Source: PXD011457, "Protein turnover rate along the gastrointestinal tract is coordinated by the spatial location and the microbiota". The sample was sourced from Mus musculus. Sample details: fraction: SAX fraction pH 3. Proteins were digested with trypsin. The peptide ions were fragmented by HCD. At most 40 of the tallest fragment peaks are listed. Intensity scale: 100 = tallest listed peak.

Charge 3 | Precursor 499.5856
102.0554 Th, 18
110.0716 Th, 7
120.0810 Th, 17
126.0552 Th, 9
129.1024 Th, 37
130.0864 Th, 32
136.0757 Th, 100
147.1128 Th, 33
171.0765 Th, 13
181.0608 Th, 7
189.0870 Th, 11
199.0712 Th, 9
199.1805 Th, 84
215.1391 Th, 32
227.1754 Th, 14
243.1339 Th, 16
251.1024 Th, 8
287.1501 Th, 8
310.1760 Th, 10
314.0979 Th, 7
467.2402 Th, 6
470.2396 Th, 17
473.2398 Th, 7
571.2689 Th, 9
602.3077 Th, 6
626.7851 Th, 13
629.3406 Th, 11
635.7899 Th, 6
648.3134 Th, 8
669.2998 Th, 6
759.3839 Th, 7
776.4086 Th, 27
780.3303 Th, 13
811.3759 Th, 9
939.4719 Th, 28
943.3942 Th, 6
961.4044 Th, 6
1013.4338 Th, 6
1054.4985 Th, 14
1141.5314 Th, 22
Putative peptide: LLESDYFRYYK
Certainty: 99%
Not ruled out: none in contention
Chemical formula: C72H101N15O20
Theoretical neutral mass: 1495.7347 Da
Precursor error: +0.2 ppm
Bond coverage: 9 of 10
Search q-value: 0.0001
Protein match: ERO1-like protein alpha (Ero1a, Q8R180)
Taxon: Mus musculus
Precursor neutral mass: 1495.735 Da
Order not fixed by the main ion series: none
Peak annotations: 102.06 -> E immonium, 120.08 -> F immonium, 129.10 -> y1-H2O+, 130.09 -> y1-NH3+, 136.08 -> Y immonium, 147.11 -> y1+, 199.18 -> a2+, 215.14 -> internal-LE-CO, 227.18 -> b2+, 243.13 -> internal-LE, 310.18 -> y2+, 467.24 -> internal-YFR, 470.24 -> y6++, 473.24 -> y3+, 571.27 -> y8++, 626.79 -> y9-H2O++, 629.34 -> y4+, 635.79 -> y9++, 759.38 -> y5-NH3+, 776.41 -> y5+, 939.47 -> y6+, 1054.50 -> y7+, 1141.53 -> y8+